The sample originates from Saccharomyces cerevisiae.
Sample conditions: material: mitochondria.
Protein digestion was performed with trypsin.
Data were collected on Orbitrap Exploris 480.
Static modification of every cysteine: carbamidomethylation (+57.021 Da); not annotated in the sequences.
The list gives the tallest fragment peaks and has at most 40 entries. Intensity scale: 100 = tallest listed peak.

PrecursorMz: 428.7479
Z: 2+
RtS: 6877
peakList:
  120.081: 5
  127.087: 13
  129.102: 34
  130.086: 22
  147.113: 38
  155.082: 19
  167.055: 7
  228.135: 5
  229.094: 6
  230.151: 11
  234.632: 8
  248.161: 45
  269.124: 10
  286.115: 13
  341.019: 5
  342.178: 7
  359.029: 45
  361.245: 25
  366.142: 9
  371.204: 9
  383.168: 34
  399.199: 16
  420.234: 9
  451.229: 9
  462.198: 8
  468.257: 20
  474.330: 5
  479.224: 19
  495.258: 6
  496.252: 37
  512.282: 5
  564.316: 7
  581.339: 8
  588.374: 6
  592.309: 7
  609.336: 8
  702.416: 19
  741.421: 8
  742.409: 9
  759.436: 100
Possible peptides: {"PGNNILTK": 0.99}
Mods: none
Molecular formula: C37H65N11O12
Precursor mass error: -0.2 ppm
Protein: ATP synthase subunit 4, mitochondrial (ATP4, P05626)
Location: 58-65
Protein's organism: Saccharomyces cerevisiae
Specificity: one end was not made by the enzyme
Residues whose order the peaks leave open: none
Peak identities:
127.087 → a2
129.102 → y1-H2O
130.086 → y1-NH3
147.113 → y1
155.082 → b2
228.135 → internal NI
229.094 → internal NN
230.151 → y2-H2O
248.161 → y2
269.124 → b3
286.115 → internal GNN
342.178 → internal NNI
361.245 → y3
366.142 → b4-NH3
383.168 → b4
399.199 → internal GNNI
420.234 → precursor-NH3²⁺
468.257 → a5
474.330 → y4
479.224 → b5-NH3
496.252 → b5
581.339 → a6
588.374 → y5
592.309 → b6-NH3
609.336 → b6
702.416 → y6
741.421 → y7-H2O
742.409 → y7-NH3
759.436 → y7